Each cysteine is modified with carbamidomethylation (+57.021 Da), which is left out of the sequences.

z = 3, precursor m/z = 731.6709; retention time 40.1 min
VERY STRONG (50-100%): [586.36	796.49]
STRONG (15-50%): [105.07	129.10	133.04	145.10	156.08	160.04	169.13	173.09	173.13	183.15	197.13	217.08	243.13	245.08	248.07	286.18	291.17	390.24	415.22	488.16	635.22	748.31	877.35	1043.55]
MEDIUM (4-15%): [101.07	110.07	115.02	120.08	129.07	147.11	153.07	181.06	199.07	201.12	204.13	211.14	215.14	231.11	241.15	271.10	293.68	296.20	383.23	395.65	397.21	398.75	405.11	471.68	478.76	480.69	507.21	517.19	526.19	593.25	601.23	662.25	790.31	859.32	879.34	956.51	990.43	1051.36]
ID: DECKEQCTVSCPIPVVSGK 0.99
Modifications: only the fixed ones
Molecular formula: C89H149N25O33S3
Precursor mass error: -0.1 ppm
Bond coverage: 13 of 18
Neutral mass: 2191.991 Da
Order taken from the database: D1-E2, K4-E5, C7-T8, P12-I13, P14-V15
Peak identities: y6 586.36; y8 796.49; immonium C(cam) 133.04; y3 291.17; a2 217.08; b2 245.08; y4 390.24; y10 1043.55; internal VVS 286.18; y1-H2O 129.10; y2 204.13; b6 790.31; b6++ 395.65; internal PVV 296.20; immonium Q 101.07; y1 147.11; b3 405.11; internal PVVS 383.23; b5 662.25; b8-H2O++ 517.19; y8++ 398.75; b8++ 526.19; y6++ 293.68; y9++ 478.76

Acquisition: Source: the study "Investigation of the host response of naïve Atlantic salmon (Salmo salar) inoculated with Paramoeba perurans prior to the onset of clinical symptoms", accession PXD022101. Sample species: Salmo salar. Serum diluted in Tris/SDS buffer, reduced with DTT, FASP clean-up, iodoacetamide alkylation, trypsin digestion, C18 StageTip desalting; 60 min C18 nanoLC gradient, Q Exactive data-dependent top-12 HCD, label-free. Experimental condition: material: blood serum. The protease used was trypsin. The fragmentation method was HCD, and the measurements were made on Q Exactive.